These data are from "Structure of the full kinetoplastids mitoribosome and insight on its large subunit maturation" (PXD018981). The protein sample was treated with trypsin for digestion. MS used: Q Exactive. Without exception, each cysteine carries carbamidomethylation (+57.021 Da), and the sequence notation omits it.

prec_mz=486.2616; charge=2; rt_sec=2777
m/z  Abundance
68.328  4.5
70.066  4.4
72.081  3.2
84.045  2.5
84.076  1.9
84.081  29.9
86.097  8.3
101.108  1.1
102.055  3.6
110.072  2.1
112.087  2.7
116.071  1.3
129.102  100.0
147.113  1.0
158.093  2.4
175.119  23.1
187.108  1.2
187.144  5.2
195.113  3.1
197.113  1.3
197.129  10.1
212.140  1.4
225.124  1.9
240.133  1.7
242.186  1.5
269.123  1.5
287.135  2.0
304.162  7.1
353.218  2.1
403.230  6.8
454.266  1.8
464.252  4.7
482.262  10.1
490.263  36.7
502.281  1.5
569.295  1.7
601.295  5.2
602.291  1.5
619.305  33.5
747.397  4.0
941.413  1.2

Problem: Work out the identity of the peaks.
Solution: 72.081 (Imm-V); 84.045 (a1); 84.081 (Imm-K-NH3); 86.097 (Imm-L/I); 101.108 (Imm-K); 102.055 (Imm-E); 112.087 (Imm-R-NH3); 158.093 (y1-NH3); 175.119 (y1); 187.108 (int. SV); 197.129 (a2); 225.124 (b2); 242.186 (int. LK); 287.135 (y2-NH3); 304.162 (y2); 353.218 (b3); 403.230 (y3); 454.266 (a4); 464.252 (b4-H2O); 482.262 (b4); 490.263 (y4); 569.295 (b5); 601.295 (y5-H2O); 619.305 (y5); 747.397 (y6)

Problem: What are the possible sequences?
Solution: [-17.0265]-QLKESVER
Conf.: firm, 99%

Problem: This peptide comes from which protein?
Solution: Uncharacterized protein (LtaPh_3633600, A0A640L0U1, Leishmania tarentolae), residues 151 to 158.